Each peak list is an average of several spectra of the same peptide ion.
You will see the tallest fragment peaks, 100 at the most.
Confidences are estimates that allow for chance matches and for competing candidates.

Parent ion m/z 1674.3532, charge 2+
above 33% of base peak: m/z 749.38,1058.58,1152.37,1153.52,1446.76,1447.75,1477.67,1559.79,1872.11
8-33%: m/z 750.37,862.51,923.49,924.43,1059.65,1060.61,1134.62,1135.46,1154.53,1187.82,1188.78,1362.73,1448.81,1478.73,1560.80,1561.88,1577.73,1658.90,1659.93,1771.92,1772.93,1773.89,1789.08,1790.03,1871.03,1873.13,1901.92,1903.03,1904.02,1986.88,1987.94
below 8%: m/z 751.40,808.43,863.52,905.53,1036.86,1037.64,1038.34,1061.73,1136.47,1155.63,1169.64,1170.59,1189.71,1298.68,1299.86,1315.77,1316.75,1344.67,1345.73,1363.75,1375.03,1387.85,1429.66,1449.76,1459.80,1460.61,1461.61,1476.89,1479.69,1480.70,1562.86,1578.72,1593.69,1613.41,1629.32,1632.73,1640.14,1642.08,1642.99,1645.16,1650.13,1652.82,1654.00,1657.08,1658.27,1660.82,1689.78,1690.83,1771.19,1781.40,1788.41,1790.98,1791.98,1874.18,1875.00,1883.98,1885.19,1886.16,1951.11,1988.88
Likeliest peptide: [+304.2054]-TLC[+57.0215]EDNDPIDVLVIMQEPVLPGC[+57.0215]FLR
Est. probability: 0.50
Other candidates: [+304.2054]-TLC[+57.0215]EDNDPLDVLVLMQEPVLPGC[+57.0215]FLR (prob. 0.50)
The I/L forms fit the peaks equally well.
Peak identities for the leading candidate:
m/z 749.38: y(6)
m/z 750.37: y(6) 13C
m/z 808.43: b(4)
m/z 862.51: y(7)
m/z 863.52: y(7) 13C
m/z 905.53: b(5)-H2O
m/z 923.49: b(5)
m/z 924.43: b(5) 13C
m/z 1058.58: y(9)
m/z 1059.65: y(9) 13C
m/z 1134.62: b(7)-H2O
m/z 1152.37: b(7)
m/z 1153.52: b(7) 13C
m/z 1169.64: y(10)-H2O
m/z 1187.82: y(10)
m/z 1188.78: y(10) 13C
m/z 1298.68: y(11)-NH3
m/z 1299.86: y(11)-NH3 13C
m/z 1315.77: y(11)
m/z 1316.75: y(11) 13C
m/z 1344.67: b(9)-H2O
m/z 1362.73: b(9)
m/z 1363.75: b(9) 13C
m/z 1429.66: y(12)-NH3
m/z 1446.76: y(12)
m/z 1447.75: y(12) 13C
m/z 1459.80: b(10)-H2O
m/z 1477.67: b(10)
m/z 1478.73: b(10) 13C
m/z 1559.79: y(13)
m/z 1560.80: y(13) 13C
m/z 1658.90: y(14)
m/z 1659.93: y(14) 13C
m/z 1689.78: b(12)
m/z 1690.83: b(12) 13C
m/z 1771.92: y(15)
m/z 1772.93: y(15) 13C
m/z 1871.03: y(16)
m/z 1872.11: y(16) 13C
m/z 1883.98: b(14)-H2O
m/z 1901.92: b(14)
m/z 1903.03: b(14) 13C

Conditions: Organism of origin: Arabidopsis thaliana. Fragmentation by CID. Expect fragment mass errors of up to 0.5 m/z.